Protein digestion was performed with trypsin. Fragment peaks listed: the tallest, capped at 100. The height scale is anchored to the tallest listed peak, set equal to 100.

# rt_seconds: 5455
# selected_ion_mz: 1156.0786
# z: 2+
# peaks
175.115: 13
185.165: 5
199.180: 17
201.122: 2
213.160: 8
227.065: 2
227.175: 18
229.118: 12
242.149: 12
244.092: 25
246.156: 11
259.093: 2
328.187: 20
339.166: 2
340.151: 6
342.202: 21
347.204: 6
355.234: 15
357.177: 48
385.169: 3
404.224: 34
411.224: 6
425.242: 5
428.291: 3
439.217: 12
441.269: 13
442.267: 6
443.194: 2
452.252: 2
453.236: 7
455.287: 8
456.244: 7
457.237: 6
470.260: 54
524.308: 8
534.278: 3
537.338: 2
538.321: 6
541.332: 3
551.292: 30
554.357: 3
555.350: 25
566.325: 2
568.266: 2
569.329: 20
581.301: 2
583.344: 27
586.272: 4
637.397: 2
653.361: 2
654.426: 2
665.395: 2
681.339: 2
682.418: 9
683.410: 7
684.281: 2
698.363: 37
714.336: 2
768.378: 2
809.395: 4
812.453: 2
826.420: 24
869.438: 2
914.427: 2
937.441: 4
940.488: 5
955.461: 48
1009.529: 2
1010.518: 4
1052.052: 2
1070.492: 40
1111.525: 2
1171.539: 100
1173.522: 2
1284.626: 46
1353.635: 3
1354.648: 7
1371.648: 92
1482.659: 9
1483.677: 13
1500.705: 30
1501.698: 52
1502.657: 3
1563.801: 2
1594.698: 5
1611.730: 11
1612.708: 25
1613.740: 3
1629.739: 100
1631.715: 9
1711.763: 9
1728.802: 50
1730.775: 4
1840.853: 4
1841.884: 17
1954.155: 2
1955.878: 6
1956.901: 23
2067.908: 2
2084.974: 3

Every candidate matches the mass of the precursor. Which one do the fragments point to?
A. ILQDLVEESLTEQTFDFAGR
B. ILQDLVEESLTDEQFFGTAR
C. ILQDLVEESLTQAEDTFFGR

Candidate B: ILQDLVEESLTDEQFFGTAR. Per candidate, the matched b and y ions number 17 for A, 24 for B and 17 for C.

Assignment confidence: 99%
Fragment ions: internal-LV-CO 185.165; a2 199.180; internal-SL 201.122; internal-LV 213.160; b2 227.175; internal-DL 229.118; internal-LQ 242.149; internal-QD 244.092; y2 246.156; internal-EE 259.093; internal-DLV 328.187; internal-LVE 342.202; y3 347.204; b3 355.234; internal-LQD 357.177; y4 404.224; a4 442.267; b4-H2O 452.252; b4-NH3 453.236; internal-QDLV 456.244; b4 470.260; y5 551.292; a5 555.350; b5-NH3 566.325; b5 583.344; y10++ 586.272; b6-NH3 665.395; y6-NH3 681.339; b6 682.418; y6 698.363; y7-NH3 809.395; y7 826.420; y8-H2O 937.441; b8 940.488; y8 955.461; b9-H2O 1009.529; y9 1070.492; y10 1171.539; y11 1284.626; y12-H2O 1353.635; y12 1371.648; y13-NH3 1483.677; y13 1500.705; y13 iso1 1501.698; y14-H2O 1611.730; y14-NH3 1612.708; y14 1629.739; y15-NH3 1711.763; y15 1728.802; y16 1841.884; y17 1956.901; y18 2084.974